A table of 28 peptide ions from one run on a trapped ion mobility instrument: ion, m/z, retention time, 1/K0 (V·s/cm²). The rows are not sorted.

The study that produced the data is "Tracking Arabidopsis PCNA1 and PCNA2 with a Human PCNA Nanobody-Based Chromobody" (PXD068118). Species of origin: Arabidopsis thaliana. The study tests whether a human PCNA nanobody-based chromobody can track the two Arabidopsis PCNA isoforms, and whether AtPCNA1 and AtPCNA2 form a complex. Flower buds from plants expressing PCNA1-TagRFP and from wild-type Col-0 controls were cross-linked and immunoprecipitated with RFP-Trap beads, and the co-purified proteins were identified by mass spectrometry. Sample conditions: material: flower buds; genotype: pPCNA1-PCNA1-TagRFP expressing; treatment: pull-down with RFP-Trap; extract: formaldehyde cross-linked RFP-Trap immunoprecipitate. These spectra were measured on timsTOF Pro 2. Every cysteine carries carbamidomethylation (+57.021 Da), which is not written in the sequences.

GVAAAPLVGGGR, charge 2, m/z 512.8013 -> 1/K0 0.844, RT 25.1 min
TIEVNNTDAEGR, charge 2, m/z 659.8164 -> 1/K0 0.930, RT 14.3 min
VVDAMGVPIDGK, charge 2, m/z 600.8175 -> 1/K0 0.883, RT 36.5 min
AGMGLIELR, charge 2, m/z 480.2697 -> 1/K0 0.839, RT 49.6 min
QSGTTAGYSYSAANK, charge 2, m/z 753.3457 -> 1/K0 0.997, RT 13.4 min
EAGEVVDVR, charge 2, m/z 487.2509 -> 1/K0 0.809, RT 17.5 min
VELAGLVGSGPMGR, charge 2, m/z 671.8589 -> 1/K0 0.967, RT 52.6 min
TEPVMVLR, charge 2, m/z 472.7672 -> 1/K0 0.816, RT 33.9 min
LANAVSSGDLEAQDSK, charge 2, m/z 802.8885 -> 1/K0 1.025, RT 19.6 min
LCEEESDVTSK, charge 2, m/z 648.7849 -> 1/K0 0.925, RT 12.8 min
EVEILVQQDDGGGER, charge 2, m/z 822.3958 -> 1/K0 1.029, RT 31.9 min
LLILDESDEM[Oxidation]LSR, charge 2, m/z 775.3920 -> 1/K0 1.035, RT 52.1 min
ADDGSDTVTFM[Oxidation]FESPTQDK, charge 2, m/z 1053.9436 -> 1/K0 1.184, RT 45.1 min
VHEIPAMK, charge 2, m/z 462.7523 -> 1/K0 0.858, RT 15.6 min
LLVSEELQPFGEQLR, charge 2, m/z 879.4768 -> 1/K0 1.106, RT 65.9 min
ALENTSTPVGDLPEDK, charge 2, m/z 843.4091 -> 1/K0 1.076, RT 31.5 min
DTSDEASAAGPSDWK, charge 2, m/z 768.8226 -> 1/K0 0.991, RT 19.4 min
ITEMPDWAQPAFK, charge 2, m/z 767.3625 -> 1/K0 1.007, RT 56.6 min
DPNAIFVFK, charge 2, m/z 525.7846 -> 1/K0 0.851, RT 58.2 min
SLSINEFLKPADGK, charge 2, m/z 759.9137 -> 1/K0 1.056, RT 54.9 min
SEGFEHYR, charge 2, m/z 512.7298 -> 1/K0 0.845, RT 14.3 min
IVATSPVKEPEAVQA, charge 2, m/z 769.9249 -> 1/K0 1.026, RT 29.4 min
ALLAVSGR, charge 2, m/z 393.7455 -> 1/K0 0.775, RT 25.3 min
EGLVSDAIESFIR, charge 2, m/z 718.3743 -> 1/K0 0.983, RT 74.5 min
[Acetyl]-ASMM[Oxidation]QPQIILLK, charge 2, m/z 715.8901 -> 1/K0 1.026, RT 67.5 min
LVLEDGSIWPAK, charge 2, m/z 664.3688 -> 1/K0 0.965, RT 57.6 min
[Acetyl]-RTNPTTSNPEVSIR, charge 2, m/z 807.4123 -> 1/K0 1.049, RT 22.2 min
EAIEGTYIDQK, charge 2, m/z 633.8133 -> 1/K0 0.914, RT 22.1 min